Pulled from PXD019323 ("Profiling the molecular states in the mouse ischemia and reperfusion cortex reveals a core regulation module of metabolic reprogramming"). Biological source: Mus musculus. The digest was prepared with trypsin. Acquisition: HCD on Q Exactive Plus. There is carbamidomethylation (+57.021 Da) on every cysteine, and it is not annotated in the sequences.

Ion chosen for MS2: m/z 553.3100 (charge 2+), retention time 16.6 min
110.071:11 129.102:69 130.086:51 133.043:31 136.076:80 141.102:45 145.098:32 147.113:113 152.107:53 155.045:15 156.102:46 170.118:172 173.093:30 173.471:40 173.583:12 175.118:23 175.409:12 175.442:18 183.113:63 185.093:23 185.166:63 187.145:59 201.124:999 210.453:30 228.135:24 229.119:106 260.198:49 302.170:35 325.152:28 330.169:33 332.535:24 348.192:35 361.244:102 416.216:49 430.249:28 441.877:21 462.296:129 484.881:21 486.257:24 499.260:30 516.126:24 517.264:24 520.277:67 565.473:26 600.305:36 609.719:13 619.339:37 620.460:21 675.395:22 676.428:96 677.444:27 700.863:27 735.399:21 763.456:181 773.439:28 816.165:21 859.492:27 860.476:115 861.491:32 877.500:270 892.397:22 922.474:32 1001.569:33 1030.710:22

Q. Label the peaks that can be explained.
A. 129.102 is y(1)-H2O, 130.086 is y(1)-NH3, 147.113 is y(1), 201.124 is a(2), 228.135 is LN internal, 229.119 is b(2), 260.198 is y(2), 302.170 is SK(+86.04) internal, 325.152 is b(3)-H2O, 361.244 is y(3), 416.216 is NSK(+86.04) internal, 430.249 is y(7)-H2O++, 462.296 is y(4), 517.264 is NSK(+86.04)T internal, 676.428 is y(5), 763.456 is y(6), 859.492 is y(7)-H2O, 860.476 is y(7)-NH3, 877.500 is y(7)

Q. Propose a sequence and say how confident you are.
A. DLNSK(+86.04)TTLK
Chance of being right: 90%

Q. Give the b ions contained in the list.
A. b2.

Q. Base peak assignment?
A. The ion a(2) gives the peak at m/z 201.124; it corresponds to the first 2 residues (DL), charge 1+, minus CO.

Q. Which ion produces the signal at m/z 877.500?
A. The peak at m/z 877.500 is y(7): the last 7 residues (NSKTTLK), charge 1+.

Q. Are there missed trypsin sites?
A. Zero.